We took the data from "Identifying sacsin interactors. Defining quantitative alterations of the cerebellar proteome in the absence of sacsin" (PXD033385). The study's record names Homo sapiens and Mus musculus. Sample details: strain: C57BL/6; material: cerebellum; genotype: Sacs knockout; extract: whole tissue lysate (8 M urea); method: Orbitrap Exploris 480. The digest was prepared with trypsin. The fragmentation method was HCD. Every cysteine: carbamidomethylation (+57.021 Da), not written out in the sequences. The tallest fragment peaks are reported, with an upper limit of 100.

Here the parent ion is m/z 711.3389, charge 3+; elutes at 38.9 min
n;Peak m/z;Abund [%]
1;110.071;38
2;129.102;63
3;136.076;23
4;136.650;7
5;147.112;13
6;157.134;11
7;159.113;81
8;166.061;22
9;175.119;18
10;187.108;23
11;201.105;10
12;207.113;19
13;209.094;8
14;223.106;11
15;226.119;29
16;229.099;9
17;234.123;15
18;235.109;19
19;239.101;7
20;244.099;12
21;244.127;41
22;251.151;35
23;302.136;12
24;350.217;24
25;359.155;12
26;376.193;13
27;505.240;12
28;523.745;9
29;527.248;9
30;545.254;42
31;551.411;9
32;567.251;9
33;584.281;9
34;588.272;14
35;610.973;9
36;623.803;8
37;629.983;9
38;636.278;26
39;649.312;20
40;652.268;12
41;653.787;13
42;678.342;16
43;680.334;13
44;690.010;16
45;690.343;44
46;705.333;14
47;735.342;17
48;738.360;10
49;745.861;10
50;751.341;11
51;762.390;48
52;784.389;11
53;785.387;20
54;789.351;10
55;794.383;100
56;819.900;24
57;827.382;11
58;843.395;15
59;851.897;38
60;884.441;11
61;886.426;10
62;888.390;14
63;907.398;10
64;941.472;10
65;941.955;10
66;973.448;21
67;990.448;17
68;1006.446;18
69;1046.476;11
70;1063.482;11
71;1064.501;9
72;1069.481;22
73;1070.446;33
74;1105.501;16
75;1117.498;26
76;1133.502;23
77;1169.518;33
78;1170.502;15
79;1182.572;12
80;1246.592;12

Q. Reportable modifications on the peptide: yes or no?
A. Yes, the peptide has oxidation on M15.

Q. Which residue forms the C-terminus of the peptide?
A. Arginine (R).

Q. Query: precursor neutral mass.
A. Mass (neutral) 2130.995 Da, computed as (m/z − 1.00728) × 3.

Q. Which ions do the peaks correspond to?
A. 175.119 [y_1 +R] | 376.193 [y_4 +GSG] | 505.240 [y_5 +E] | 652.268 [y_6 +M(ox)] | 751.341 [y_7 +V] | 888.390 [y_8 +H] | 1046.476 [y_10 +GT] | 523.745 [y_10^2] | 1133.502 [y_11 +S] | 567.251 [y_11^2] | 1246.592 [y_12 +L] | 623.803 [y_12^2] | 680.334 [y_13^2 +L] | 745.861 [y_14^2 +M] | 794.383 [y_15^2 +P] | 851.897 [y_16^2 +D] | 973.448 [y_18^2 +DK] | 649.312 [y_18^3] | 187.108 [b_2 +SV] | 302.136 [b_3 +D] | 545.254 [b_5 +KD] | 886.426 [b_8 +PML] | 588.272 [y_6-CH4SO] | 762.390 [y_15-CH4SO^2] | 785.387 [y_15-H2O^2] | 819.900 [y_16-CH4SO^2] | 843.395 [y_16-NH3^2] | 527.248 [b_5-H2O] | 941.955 [b_18-H2O^2] | 159.113 [a_2] | 690.010 [precursor-CH4SO^3] | 705.333 [precursor-H2O^3] | 359.155 [internal-DKD] | 110.071 [imm. H]

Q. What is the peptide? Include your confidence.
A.
#1 SVDKDPMLLSGTHVM(ox)EGSGR - confident